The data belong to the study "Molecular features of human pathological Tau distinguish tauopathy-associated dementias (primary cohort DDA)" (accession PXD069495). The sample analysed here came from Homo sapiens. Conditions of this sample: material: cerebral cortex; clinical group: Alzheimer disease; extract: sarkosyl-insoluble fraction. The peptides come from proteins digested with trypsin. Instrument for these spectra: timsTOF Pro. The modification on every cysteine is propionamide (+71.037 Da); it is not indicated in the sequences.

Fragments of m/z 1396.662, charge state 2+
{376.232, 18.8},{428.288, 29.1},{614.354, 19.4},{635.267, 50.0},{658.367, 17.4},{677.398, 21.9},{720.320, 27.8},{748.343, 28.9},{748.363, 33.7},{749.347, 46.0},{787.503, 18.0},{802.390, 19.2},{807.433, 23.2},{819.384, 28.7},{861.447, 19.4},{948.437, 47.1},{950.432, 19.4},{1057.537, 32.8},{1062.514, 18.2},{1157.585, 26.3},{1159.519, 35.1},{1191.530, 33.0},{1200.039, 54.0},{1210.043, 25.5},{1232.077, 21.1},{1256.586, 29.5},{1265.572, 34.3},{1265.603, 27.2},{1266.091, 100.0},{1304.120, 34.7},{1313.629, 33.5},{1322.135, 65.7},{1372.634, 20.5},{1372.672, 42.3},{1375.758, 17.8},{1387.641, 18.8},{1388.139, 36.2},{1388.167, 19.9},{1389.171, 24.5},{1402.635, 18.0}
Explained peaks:
376.232: y3+
807.433: y7+
1057.537: y9+
1402.635: y12+
635.267: b6+
748.343: b7+
819.384: b8+
948.437: b9+
1265.603: b23++
1322.135: b24++
749.347: y13-H2O++
1372.672: b13-H2O+
1200.039: b22-H2O++
1256.586: b23-H2O++
1313.629: b24-NH3++
1387.641: precursor-H2O++
1388.139: precursor-NH3++
Match: TAFDEAIAELDTLSEESYKDSTLIM (90%)
Modified residues: none
Formula: C121H190N26O47S
Monoisotopic mass: 2791.2997 Da
Explained intensity: 49%
Organism: Homo sapiens
Observed mass: 2791.309 Da
Specificity: one end was not made by the enzyme